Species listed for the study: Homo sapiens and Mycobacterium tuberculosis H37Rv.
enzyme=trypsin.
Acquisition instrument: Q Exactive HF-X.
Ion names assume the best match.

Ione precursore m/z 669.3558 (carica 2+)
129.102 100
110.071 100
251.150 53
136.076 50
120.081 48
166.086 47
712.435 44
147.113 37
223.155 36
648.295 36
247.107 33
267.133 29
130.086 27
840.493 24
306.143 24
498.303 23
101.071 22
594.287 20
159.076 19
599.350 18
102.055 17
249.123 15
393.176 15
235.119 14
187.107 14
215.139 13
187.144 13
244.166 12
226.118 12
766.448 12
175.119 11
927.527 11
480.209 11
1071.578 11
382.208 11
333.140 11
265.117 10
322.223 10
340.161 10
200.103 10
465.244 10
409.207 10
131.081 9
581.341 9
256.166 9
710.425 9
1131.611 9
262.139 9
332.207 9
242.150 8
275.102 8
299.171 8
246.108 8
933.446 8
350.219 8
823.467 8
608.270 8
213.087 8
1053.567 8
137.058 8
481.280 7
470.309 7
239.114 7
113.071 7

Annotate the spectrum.
y1 at 166.086, y2 at 267.133, b5 at 498.303, b6 at 599.350, b7 at 712.435, b8 at 840.493, b9 at 927.527, b11 at 1071.578, y2-H2O at 249.123, y3-H2O at 306.143, y4-H2O at 393.176, y5-H2O at 480.209, y6-H2O at 608.270, b4-NH3 at 382.208, b5-NH3 at 481.280, b6-H2O at 581.341, b8-NH3 at 823.467, b11-H2O at 1053.567, a5 at 470.309, int. SGT at 246.108, int. AQV at 299.171, int. SSGT at 333.140, imm. Q at 101.071, imm. F at 120.081

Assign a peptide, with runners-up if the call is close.
KAAQVTIQSSGTF
Match confidence: 0.99
Could also be: none in contention

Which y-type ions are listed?
y1 and y2.

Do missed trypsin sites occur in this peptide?
The missed-cleavage count is 1, with no cut after K1.

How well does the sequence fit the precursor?
That is an error of -1.2 ppm, since the calculated m/z is 669.3566.

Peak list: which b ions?
b5, b6, b7, b8, b9 and b11.